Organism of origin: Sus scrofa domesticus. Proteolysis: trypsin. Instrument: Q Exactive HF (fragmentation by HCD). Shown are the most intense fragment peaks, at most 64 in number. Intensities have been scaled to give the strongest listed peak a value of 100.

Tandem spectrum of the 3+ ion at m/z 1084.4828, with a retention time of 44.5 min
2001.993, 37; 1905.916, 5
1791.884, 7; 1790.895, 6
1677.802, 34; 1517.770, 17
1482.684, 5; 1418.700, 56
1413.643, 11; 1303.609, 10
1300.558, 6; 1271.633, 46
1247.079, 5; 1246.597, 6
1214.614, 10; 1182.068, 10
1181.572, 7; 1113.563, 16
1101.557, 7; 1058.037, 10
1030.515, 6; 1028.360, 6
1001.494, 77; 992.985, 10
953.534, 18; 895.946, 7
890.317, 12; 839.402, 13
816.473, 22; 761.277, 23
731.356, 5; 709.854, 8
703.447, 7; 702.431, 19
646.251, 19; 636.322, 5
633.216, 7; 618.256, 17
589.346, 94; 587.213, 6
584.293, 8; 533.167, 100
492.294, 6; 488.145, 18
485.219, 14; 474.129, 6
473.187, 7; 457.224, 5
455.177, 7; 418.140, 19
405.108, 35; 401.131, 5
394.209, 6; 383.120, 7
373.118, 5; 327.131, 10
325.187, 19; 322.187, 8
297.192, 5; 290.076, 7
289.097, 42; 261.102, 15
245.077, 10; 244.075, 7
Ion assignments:
  322.187 y2 +FR
  492.294 y4 +GL
  589.346 y5 +P
  702.431 y6 +L
  816.473 y7 +N
  953.534 y8 +H
  1113.563 y9 +C[Carbamidomethyl]
  1214.614 y10 +T
  1271.633 y11 +G
  636.322 y11^2
  1418.700 y12 +F
  709.854 y12^2
  1517.770 y13 +V
  1677.802 y14 +C[Carbamidomethyl]
  839.402 y14^2
  1790.895 y15 +I
  895.946 y15^2
  2001.993 y17 +PN
  1001.494 y17^2
  1058.037 y18^2 +L
  1101.557 y19^2 +S
  1181.572 y20^2 +C[Carbamidomethyl]
  1303.609 y22^2 +DE
  289.097 b2 +[Carbamidomethyl]-AC[Carbamidomethyl]
  418.140 b3 +E
  533.167 b4 +D
  646.251 b5 +I
  761.277 b6 +D
  890.317 b7 +E
  992.985 y17-NH3^2
  261.102 a2
  618.256 a5
  245.077 internal ED
  325.187 internal LPN
  405.108 internal C[Carbamidomethyl]ED
  473.187 internal EDID
  485.219 internal PNIC[Carbamidomethyl]
  731.356 internal PNIC[Carbamidomethyl]VF
  1182.068 y20^2 iso1
  1791.884 y15 iso1
Call: [Carbamidomethyl]-AC[Carbamidomethyl]EDIDEC[Carbamidomethyl]SLPNIC[Carbamidomethyl]VFGTC[Carbamidomethyl]HNLPGLFR (0.90)
Molecular formula: C137H211N39O45S4; Calculated monoisotopic mass: 3250.4304 Da; Precursor mass error: -1.2 ppm; Share of listed intensity explained: 84%; Cleavages seen: 22 of 26; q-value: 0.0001; Measured neutral mass: 3250.427 Da; Residues whose order the peaks leave open: A1-C2, P11-N12, G24-L25, F26-R27